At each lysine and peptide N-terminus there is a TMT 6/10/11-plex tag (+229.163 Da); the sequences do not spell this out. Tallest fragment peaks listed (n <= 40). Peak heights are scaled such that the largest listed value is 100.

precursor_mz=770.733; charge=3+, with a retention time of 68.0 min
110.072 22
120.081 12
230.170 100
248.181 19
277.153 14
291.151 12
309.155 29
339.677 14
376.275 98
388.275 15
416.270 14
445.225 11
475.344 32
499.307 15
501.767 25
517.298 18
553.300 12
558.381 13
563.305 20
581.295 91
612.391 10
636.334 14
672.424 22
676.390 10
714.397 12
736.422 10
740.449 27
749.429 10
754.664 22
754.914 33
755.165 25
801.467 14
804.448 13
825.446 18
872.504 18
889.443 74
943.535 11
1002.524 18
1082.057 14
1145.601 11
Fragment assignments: 376.275 (y1), 475.344 (y2), 736.422 (y4), 581.295 (b3), 889.443 (b6), 1002.524 (b7), 558.381 (y3-CH4SO), 672.424 (y4-CH4SO), 801.467 (y5-CH4SO), 872.504 (y6-CH4SO), 943.535 (y7-CH4SO), 1145.601 (y9-CH4SO), 517.298 (b3-CH4SO), 825.446 (b6-CH4SO), 553.300 (a3), 309.155 (PPN internal), 636.334 (PPNIVD internal), 120.081 (imm F), 230.170 (whole tag)
Matches:
  M[+15.9949]GFPPNIVDSAAENM[+15.9949]VK (good)
Cleavages seen: 6 of 16
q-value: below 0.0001
Order taken from the database: M1-F3, P4-N6, V8-E13, N14-M15

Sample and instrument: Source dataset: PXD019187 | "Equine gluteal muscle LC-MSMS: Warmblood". The sample comes from Equus caballus. Experimental condition: strain: Warmblood; material: gluteus medius muscle; mixed groups: myofibrillar myopathy and control horses in one TMT10 set; extract: RIPA buffer protein extract, tryptic peptides. Protein digestion was performed with trypsin. These spectra were measured on Q Exactive HF.